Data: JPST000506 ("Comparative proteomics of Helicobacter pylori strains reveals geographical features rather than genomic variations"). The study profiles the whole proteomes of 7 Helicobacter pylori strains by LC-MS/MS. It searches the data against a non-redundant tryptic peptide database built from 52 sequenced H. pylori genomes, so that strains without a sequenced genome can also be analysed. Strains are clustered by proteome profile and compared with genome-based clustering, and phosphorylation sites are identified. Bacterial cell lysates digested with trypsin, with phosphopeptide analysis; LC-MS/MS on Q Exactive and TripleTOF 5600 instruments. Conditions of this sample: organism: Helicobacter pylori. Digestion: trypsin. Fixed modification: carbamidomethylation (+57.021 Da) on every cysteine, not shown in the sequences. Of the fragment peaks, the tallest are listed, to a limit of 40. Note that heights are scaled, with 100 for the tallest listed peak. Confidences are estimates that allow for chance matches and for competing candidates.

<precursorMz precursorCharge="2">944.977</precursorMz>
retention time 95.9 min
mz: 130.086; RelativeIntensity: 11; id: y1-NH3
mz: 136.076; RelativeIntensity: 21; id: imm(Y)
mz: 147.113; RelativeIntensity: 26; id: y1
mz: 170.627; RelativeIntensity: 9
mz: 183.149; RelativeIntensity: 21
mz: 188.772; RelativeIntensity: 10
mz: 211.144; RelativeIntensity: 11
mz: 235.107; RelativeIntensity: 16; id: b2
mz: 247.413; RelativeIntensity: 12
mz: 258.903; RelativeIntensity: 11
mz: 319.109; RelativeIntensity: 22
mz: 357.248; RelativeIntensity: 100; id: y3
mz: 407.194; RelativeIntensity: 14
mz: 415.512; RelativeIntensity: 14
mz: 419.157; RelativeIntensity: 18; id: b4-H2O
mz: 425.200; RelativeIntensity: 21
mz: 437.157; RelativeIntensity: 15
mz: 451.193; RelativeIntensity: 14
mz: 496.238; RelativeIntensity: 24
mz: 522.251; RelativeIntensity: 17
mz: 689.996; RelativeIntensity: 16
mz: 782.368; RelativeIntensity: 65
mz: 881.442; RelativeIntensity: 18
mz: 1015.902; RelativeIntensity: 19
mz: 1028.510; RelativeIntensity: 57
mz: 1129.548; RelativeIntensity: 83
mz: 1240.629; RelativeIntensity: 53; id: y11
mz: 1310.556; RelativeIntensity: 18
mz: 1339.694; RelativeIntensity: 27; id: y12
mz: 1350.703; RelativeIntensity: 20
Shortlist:
  AYDSIVHDACISSLPIK: highly likely
PTMs: only the fixed ones
Elemental formula: C83H133N21O27S
Theoretical neutral mass: 1887.9400 Da
Bond coverage: 5 of 16
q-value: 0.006
Precursor neutral mass: 1887.939 Da